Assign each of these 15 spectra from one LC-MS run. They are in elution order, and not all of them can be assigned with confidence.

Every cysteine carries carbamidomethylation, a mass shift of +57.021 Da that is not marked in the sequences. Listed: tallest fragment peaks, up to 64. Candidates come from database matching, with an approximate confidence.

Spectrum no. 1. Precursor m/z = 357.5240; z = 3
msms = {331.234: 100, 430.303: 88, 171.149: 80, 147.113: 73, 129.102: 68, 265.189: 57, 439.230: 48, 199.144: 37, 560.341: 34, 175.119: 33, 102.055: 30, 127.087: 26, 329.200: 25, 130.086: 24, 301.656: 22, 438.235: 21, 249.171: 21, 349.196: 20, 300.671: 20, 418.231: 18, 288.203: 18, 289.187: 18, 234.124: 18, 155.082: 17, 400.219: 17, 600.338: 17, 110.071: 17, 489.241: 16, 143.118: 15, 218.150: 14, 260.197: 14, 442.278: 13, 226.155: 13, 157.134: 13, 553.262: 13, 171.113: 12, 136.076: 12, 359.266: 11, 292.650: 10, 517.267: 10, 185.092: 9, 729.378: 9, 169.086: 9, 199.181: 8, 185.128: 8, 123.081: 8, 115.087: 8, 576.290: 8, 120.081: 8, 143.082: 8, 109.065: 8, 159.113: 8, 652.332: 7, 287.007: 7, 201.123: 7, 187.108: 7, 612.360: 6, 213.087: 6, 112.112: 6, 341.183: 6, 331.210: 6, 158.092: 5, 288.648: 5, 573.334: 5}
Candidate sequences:
1. DPKPDVEAAK with an M+1 precursor (prob. 99%)
Bonds covered: 8 of 9 | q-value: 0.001
Fragment assignments: 147.113 y1 +K, 218.150 y2 +A, 289.187 y3 +A, 418.231 y4 +E, 729.378 y7 +PDV, 213.087 b2 +DP, 341.183 b3 +K, 438.235 b4 +P, 553.262 b5 +D, 652.332 b6 +V, 129.102 y1-H2O, 130.086 y1-NH3, 201.123 y2-NH3, 400.219 y4-H2O, 185.092 a2, 102.055 immonium E

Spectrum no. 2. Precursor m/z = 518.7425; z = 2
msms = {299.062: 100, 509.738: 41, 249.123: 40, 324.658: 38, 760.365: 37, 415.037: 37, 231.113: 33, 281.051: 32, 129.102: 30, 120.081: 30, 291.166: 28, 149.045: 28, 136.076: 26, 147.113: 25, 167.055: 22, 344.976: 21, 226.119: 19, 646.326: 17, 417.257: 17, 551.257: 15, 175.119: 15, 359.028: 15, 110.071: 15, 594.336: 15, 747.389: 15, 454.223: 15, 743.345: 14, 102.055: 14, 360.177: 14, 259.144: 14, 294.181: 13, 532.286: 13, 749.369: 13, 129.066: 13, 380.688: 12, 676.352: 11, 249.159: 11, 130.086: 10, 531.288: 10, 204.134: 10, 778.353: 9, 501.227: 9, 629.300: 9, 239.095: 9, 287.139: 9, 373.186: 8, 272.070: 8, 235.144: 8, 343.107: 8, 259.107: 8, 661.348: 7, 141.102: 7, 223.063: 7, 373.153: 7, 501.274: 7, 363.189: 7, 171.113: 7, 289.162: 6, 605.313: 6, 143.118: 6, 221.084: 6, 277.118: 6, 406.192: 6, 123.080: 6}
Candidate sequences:
1. EFNNDNRK (prob. 99%)
Error: -2.8 ppm | Bonds covered: 6 of 7 | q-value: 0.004
Fragment assignments: 147.113 y1 +K, 417.257 y3 +NR, 532.286 y4 +D, 646.326 y5 +N, 760.365 y6 +N, 380.688 y6^2, 454.223 y7^2 +F, 277.118 b2 +EF, 129.102 y1-H2O, 130.086 y1-NH3, 629.300 y5-NH3, 743.345 y6-NH3, 259.107 b2-H2O, 373.153 b3-H2O, 102.055 a1, 249.123 a2, 509.738 prec-H2O^2, 120.081 immonium F

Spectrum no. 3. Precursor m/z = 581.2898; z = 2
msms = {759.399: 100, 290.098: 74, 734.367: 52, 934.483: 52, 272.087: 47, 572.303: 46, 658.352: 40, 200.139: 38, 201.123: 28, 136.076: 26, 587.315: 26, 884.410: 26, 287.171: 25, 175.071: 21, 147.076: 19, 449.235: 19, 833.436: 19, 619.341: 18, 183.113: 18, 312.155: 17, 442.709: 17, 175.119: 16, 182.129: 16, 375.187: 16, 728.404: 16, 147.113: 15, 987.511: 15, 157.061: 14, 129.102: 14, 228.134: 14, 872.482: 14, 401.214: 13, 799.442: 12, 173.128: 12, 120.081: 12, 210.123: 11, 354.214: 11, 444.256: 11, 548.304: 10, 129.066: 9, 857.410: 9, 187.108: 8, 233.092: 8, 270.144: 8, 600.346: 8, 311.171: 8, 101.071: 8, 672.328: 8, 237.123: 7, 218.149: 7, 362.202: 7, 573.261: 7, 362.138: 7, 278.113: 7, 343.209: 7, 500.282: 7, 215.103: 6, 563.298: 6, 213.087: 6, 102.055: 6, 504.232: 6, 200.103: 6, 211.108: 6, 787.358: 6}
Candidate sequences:
1. DVM(+15.99)AGAGVPTAR with an M+1 precursor (prob. 70%)
2. another sequence or form (prob. 30%)
Fragment assignments: 175.119 y1 +R, 444.256 y4 +PTA, 600.346 y6 +GV, 728.404 y8 +GA, 799.442 y9 +A, 215.103 b2 +DV, 362.138 b3 +M(+15.99), 187.108 a2

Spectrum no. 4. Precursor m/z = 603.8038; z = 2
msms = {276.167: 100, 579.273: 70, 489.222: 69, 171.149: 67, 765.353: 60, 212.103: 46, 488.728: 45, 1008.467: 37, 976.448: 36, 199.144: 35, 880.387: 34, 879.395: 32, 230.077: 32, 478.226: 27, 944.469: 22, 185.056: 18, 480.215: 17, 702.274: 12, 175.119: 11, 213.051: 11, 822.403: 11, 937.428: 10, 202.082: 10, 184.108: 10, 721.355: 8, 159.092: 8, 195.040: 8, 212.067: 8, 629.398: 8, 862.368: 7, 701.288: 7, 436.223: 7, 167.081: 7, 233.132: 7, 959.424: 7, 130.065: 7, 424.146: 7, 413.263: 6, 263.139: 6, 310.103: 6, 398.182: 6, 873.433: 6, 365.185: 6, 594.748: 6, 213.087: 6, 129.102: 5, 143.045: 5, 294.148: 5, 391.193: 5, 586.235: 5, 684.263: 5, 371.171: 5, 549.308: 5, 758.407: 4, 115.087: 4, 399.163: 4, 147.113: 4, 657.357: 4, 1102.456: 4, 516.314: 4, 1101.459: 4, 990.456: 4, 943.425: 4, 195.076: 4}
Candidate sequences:
1. VVADTGDIAAM(+15.99)K (prob. 99%)
Error: -2.6 ppm | Bonds covered: 9 of 11 | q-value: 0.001
Fragment assignments: 147.113 y1 +K, 294.148 y2 +M(+15.99), 365.185 y3 +A, 436.223 y4 +A, 549.308 y5 +I, 721.355 y7 +GD, 822.403 y8 +T, 937.428 y9 +D, 1008.467 y10 +A, 199.144 b2 +VV, 129.102 y1-H2O, 657.357 y7-CH4SO, 758.407 y8-CH4SO, 873.433 y9-CH4SO, 944.469 y10-CH4SO, 990.456 y10-H2O, 171.149 a2

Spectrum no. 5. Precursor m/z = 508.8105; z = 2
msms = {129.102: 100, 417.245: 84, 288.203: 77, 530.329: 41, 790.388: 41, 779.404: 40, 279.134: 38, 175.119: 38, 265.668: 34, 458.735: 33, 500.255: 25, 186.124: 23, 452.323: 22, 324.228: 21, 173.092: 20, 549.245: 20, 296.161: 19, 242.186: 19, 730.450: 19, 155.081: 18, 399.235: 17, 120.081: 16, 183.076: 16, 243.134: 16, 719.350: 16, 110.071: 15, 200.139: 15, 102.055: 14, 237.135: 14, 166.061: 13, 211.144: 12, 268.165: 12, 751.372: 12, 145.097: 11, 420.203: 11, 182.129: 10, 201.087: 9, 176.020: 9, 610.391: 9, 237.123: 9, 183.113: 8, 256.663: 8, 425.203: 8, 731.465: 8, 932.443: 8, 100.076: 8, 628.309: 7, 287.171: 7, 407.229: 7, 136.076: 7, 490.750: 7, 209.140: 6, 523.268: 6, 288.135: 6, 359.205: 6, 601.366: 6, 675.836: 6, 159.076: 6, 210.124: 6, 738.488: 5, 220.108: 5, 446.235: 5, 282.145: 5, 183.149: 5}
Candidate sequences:
1. TGKPILKPY (prob. 30%)
2. another sequence or form (prob. 70%)
Fragment assignments: 279.134 y2 +PY, 407.229 y3 +K, 730.450 y6 +PIL, 159.076 b2 +TG, 287.171 b3 +K, 610.391 b6 +PIL, 738.488 b7 +K, 136.076 immonium Y

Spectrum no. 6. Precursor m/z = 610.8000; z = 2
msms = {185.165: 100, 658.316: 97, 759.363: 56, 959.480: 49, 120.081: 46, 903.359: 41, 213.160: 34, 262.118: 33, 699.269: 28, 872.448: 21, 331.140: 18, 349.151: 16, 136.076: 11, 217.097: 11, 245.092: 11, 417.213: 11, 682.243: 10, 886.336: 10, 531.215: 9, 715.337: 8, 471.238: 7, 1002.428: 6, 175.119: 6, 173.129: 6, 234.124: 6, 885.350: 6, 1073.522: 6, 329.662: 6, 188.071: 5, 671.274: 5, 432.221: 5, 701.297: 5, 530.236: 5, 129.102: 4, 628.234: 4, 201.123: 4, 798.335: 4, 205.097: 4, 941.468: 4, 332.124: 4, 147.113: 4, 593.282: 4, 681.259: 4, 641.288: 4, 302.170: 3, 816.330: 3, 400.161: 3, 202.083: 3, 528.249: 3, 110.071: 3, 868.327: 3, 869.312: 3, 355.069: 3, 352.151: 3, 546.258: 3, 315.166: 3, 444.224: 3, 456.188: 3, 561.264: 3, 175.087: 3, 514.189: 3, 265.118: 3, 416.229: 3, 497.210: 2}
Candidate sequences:
1. FNSLTPEQQ(+0.98)R (prob. 60%)
2. FNSLTPEQ(+0.98)QR (prob. 40%)
The fragments leave the site open.
Fragment assignments (best match): 175.119 y1 +R, 432.221 y3 +QQ(+0.98), 561.264 y4 +E, 658.316 y5 +P, 329.662 y5^2, 759.363 y6 +T, 872.448 y7 +L, 959.480 y8 +S, 1073.522 y9 +N, 262.118 b2 +FN, 349.151 b3 +S, 641.288 y5-NH3, 941.468 y8-H2O, 471.238 y8-H2O^2, 245.092 b2-NH3, 331.140 b3-H2O, 332.124 b3-NH3, 444.224 b4-H2O, 546.258 b5-NH3, 234.124 a2, 173.129 int(SL-CO), 201.123 int(SL), 202.083 int(NS), 302.170 int(SLT), 315.166 int(NSL), 120.081 immonium F

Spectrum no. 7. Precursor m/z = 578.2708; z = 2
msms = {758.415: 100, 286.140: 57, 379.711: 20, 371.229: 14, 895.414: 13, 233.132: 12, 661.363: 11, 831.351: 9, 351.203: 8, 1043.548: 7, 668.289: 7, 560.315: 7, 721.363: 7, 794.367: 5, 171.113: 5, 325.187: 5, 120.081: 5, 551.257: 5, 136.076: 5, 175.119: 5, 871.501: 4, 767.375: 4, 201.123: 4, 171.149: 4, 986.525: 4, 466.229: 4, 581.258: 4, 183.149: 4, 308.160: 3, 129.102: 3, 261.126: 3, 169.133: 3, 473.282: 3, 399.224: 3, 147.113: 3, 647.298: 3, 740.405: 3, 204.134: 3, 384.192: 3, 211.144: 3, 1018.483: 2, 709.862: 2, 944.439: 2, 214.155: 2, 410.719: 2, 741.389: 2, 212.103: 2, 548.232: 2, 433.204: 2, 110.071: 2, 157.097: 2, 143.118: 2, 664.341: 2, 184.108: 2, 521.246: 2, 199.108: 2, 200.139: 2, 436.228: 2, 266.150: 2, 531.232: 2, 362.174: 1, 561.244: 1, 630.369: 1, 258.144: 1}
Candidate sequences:
1. M(+15.99)ITFVDEER (prob. 90%)
Error: -0.6 ppm | Bonds covered: 6 of 8 | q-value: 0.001
Fragment assignments: 175.119 y1 +R, 433.204 y3 +EE, 548.232 y4 +D, 647.298 y5 +V, 794.367 y6 +F, 895.414 y7 +T, 261.126 b2 +M(+15.99)I, 362.174 b3 +T, 233.132 a2, 120.081 immonium F

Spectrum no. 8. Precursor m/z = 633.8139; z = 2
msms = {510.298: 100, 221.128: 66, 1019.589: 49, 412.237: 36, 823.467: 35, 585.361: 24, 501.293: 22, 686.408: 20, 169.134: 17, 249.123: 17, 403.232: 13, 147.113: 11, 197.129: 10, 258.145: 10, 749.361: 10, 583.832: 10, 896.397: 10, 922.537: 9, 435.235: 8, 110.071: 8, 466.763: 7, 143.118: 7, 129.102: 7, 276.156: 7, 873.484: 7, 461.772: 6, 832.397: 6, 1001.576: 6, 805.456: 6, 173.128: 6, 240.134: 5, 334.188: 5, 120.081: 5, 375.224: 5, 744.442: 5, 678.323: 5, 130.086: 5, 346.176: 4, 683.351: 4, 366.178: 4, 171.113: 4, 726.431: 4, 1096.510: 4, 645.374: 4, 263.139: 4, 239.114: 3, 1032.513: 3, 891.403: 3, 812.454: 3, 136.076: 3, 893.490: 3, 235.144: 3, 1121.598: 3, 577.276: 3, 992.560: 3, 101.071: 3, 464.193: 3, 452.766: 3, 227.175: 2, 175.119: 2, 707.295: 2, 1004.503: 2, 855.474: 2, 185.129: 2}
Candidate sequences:
1. AVSIM(+15.99)ATICER (prob. 90%)
Error: +1.9 ppm | Bonds covered: 8 of 10 | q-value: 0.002
Fragment assignments: 175.119 y1 +R, 464.193 y3 +CE, 577.276 y4 +I, 678.323 y5 +T, 749.361 y6 +A, 896.397 y7 +M(+15.99), 1096.510 y9 +SI, 171.113 b2 +AV, 258.145 b3 +S, 366.178 y6-H2O^2, 832.397 y7-CH4SO, 1032.513 y9-CH4SO, 240.134 b3-H2O, 143.118 a2

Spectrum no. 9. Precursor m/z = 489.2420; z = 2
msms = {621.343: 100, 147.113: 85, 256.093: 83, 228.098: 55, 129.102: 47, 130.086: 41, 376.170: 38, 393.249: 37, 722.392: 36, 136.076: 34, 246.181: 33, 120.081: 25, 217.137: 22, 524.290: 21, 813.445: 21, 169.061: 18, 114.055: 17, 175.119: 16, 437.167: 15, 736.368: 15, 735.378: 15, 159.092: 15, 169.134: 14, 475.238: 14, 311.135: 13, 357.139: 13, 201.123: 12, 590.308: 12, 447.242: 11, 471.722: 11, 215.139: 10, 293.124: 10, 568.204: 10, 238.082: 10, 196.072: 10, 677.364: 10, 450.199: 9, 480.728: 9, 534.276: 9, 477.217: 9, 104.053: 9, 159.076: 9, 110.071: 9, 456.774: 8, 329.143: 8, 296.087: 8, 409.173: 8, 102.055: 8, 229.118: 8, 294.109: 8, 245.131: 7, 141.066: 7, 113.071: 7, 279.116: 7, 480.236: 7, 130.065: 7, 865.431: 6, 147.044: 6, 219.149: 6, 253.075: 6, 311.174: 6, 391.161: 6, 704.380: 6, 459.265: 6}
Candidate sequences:
1. (+26.02)-DNTPMFVK (prob. 85%)
2. another sequence or form (prob. 15%)
Error: +0.7 ppm | Bonds covered: 6 of 7 | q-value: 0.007
Fragment assignments: 147.113 y1 +K, 246.181 y2 +V, 393.249 y3 +F, 524.290 y4 +M, 621.343 y5 +P, 311.174 y5^2, 722.392 y6 +T, 256.093 b2 +(+26.02)-DN, 357.139 b3 +T, 129.102 y1-H2O, 130.086 y1-NH3, 704.380 y6-H2O, 238.082 b2-H2O, 437.167 b4-NH3, 568.204 b5-NH3, 114.055 a1, 228.098 a2, 329.143 a3, 480.236 prec-H2O^2, 480.728 prec-NH3^2, 279.116 int(MF), 376.170 int(PMF), 475.238 int(PMFV), 477.217 int(TPMF), 104.053 immonium M, 120.081 immonium F

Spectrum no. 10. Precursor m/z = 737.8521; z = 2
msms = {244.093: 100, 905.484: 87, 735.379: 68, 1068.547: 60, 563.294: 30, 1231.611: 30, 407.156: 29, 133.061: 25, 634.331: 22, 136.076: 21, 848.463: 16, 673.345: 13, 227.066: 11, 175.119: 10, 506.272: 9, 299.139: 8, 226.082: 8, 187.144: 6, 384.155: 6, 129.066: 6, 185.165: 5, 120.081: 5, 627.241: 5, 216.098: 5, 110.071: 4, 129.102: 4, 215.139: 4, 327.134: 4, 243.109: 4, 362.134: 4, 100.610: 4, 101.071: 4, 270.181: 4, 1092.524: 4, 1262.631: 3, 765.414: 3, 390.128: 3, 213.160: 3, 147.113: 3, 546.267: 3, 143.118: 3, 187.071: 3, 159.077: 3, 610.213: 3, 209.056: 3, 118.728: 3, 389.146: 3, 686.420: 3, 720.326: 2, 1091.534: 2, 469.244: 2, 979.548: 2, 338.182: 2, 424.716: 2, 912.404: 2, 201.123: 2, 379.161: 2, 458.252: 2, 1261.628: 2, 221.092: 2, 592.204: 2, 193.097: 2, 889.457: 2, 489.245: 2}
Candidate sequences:
1. N(+0.98)QYYGITAGPAYR (prob. 55%)
2. NQ(+0.98)YYGITAGPAYR (prob. 45%)
The fragments leave the site open.
Fragment assignments (best match): 175.119 y1 +R, 338.182 y2 +Y, 506.272 y4 +PA, 563.294 y5 +G, 634.331 y6 +A, 735.379 y7 +T, 848.463 y8 +I, 905.484 y9 +G, 1068.547 y10 +Y, 1231.611 y11 +Y, 244.093 b2 +N(+0.98)Q, 407.156 b3 +Y, 627.241 b5 +YG, 912.404 b8 +ITA, 489.245 y4-NH3, 546.267 y5-NH3, 226.082 b2-H2O, 227.066 b2-NH3, 389.146 b3-H2O, 390.128 b3-NH3, 610.213 b5-NH3, 216.098 a2, 379.161 a3, 129.066 int(AG), 187.144 int(IT-CO), 193.097 int(YG-CO), 215.139 int(IT), 221.092 int(YG), 299.139 int(YY-CO), 327.134 int(YY), 384.155 int(YYG), 101.071 immonium Q, 136.076 immonium Y

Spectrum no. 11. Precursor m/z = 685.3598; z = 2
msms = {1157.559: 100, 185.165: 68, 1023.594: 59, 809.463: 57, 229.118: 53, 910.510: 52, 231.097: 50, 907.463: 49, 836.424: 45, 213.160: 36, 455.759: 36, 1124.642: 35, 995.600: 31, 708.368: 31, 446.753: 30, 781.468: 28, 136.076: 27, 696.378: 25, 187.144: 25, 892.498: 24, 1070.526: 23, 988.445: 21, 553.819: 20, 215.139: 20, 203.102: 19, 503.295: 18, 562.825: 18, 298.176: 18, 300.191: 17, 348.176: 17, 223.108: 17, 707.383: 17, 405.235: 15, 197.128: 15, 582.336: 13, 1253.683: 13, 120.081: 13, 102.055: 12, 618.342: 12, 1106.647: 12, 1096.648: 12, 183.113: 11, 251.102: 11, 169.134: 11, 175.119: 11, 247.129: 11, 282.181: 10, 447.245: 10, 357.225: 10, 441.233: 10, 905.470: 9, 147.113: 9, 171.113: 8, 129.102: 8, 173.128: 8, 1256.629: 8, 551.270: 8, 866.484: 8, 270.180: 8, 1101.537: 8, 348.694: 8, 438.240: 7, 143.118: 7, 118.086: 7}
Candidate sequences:
1. IVSYAQ(+0.98)GFSQLR (prob. 95%)
Error: +0.9 ppm | Bonds covered: 8 of 11
Fragment assignments: 175.119 y1 +R, 503.295 y4 +SQL, 707.383 y6 +GF, 836.424 y7 +Q(+0.98), 907.463 y8 +A, 1070.526 y9 +Y, 1157.559 y10 +S, 1256.629 y11 +V, 213.160 b2 +IV, 300.191 b3 +S, 282.181 b3-H2O, 185.165 a2, 120.081 immonium F, 136.076 immonium Y

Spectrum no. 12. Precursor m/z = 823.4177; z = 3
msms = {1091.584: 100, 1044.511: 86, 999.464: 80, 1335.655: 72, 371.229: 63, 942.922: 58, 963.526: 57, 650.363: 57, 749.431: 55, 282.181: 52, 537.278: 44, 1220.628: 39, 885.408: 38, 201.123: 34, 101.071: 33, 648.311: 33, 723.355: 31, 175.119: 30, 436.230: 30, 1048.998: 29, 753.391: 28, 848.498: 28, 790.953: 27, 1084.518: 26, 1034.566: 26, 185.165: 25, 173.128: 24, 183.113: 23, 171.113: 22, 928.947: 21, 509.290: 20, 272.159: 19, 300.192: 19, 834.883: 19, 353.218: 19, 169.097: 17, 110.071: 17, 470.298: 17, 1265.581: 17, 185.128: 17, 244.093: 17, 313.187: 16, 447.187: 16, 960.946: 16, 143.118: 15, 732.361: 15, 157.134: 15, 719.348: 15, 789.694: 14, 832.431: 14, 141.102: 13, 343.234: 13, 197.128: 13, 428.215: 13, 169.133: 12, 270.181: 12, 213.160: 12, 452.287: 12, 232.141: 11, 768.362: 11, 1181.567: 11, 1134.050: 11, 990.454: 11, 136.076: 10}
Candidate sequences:
1. VTVAVIDTGVDDTHPDLAPNFDR with an M+1 precursor (prob. 90%)
Bonds covered: 13 of 22 | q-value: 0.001
Fragment assignments: 175.119 y1 +R, 648.311 y5, 719.348 y6 +A, 832.431 y7 +L, 1044.511 y9 +PD, 1181.567 y10 +H, 834.883 y15^2, 885.408 y16^2 +T, 942.922 y17^2 +D, 999.464 y18^2 +I, 1048.998 y19^2 +V, 1084.518 y20^2 +A, 1134.050 y21^2 +V, 201.123 b2 +VT, 300.192 b3 +V, 371.229 b4 +A, 470.298 b5 +V, 1265.581 y11-NH3, 990.454 y18-H2O^2, 183.113 b2-H2O, 282.181 b3-H2O, 353.218 b4-H2O, 452.287 b5-H2O, 173.128 a2, 343.234 a4, 141.102 int(AP-CO), 143.118 int(VA-CO), 157.134 int(LA-CO), 169.097 int(AP), 171.113 int(VA), 185.128 int(LA), 185.165 int(VI-CO), 213.160 int(VI), 270.181 int(VAV), 272.159 int(TVA), 110.071 immonium H

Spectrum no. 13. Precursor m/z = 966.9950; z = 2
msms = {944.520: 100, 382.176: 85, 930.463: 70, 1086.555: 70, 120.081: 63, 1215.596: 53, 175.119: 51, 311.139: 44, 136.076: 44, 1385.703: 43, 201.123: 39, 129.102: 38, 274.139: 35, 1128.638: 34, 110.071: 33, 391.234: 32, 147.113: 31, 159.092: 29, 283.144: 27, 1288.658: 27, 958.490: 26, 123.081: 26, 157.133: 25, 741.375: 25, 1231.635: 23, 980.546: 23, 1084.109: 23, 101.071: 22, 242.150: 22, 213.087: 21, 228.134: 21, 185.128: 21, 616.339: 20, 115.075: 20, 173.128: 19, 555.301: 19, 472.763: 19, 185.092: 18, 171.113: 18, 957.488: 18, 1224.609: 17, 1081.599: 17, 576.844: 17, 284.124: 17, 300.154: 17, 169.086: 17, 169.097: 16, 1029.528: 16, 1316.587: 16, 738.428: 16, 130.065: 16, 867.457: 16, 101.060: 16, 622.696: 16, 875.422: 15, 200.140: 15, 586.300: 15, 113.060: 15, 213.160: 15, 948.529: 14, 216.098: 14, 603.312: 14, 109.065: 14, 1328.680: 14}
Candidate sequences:
1. ALGTGFGLEGVGQEAGEALR with an M+1 precursor (prob. 99%)
Bonds covered: 10 of 19 | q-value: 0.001
Fragment assignments: 175.119 y1 +R, 616.339 y6, 930.463 y9 +GQE, 1029.528 y10 +V, 1086.555 y11 +G, 1215.596 y12 +E, 1328.680 y13 +L, 1385.703 y14 +G, 185.128 b2 +AL, 242.150 b3 +G, 586.300 b7-H2O, 157.133 a2, 957.488 prec-H2O^2, 216.098 int(GTG), 300.154 int(GLE), 101.071 immonium Q, 120.081 immonium F

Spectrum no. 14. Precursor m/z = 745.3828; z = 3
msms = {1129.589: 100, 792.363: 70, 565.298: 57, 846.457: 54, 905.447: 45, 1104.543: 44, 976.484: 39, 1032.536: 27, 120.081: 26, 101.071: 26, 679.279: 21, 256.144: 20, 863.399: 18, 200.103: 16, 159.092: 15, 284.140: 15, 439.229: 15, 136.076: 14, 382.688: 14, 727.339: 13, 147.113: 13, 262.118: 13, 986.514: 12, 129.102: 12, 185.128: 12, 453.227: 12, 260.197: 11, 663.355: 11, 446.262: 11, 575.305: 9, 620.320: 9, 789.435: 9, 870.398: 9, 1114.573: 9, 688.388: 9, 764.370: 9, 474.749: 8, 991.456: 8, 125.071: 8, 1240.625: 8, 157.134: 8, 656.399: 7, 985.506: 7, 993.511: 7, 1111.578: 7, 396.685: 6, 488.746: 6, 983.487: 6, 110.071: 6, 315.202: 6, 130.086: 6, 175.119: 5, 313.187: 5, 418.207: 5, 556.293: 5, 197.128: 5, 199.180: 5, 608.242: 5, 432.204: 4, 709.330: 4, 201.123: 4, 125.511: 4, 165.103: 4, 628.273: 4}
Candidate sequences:
1. GGGPSHDAILAQPWGTLEGEIK with an M+1 precursor (prob. 99%)
Bonds covered: 14 of 21 | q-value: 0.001
Fragment assignments: 147.113 y1 +K, 260.197 y2 +I, 446.262 y4 +GE, 575.305 y5 +E, 688.388 y6 +L, 789.435 y7 +T, 846.457 y8 +G, 1032.536 y9 +W, 1129.589 y10 +P, 565.298 y10^2, 608.242 b7, 679.279 b8 +A, 792.363 b9 +I, 396.685 b9^2, 905.447 b10 +L, 453.227 b10^2, 976.484 b11 +A, 488.746 b11^2, 1104.543 b12 +Q, 129.102 y1-H2O, 130.086 y1-NH3, 1111.578 y10-H2O, 556.293 y10-H2O^2, 1240.625 y11-NH3, 620.320 y11-H2O^2, 764.370 b16-H2O^2, 157.134 int(AI-CO), 185.128 int(AI), 200.103 int(AQ), 256.144 int(PW-CO), 284.140 int(PW), 313.187 int(LAQ), 101.071 immonium Q, 110.071 immonium H, 159.092 immonium W

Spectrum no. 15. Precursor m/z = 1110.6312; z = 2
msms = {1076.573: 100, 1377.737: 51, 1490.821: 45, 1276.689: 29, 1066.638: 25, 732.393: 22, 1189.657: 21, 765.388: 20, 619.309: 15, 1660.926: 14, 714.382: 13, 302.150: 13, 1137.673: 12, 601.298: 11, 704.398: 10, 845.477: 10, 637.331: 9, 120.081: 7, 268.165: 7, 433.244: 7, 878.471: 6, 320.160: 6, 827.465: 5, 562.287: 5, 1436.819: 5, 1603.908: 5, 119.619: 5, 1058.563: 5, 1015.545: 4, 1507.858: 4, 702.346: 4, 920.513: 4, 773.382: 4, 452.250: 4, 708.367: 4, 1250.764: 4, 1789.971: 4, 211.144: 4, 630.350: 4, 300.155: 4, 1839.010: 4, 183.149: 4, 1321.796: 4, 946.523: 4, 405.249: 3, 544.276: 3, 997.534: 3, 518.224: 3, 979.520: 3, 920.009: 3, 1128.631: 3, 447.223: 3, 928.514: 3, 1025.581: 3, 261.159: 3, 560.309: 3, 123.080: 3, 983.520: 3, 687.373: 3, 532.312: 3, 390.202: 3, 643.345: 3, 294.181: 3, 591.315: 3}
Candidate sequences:
1. GIPLPAYADALAPGIALAQAIGR with an M+1 precursor (prob. 90%)
Bonds covered: 8 of 22 | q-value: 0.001
Fragment assignments: 1066.638 y11, 1137.673 y12 +A, 1250.764 y13 +L, 1321.796 y14 +A, 1436.819 y15 +D, 1507.858 y16 +A, 1839.010 y19 +PAY, 920.009 y19^2, 268.165 b3 +GIP, 1490.821 y16-NH3, 920.513 y19^2 13C

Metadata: Digestion was done with trypsin. Acquisition details: instrument Orbitrap Exploris 480, fragmentation HCD.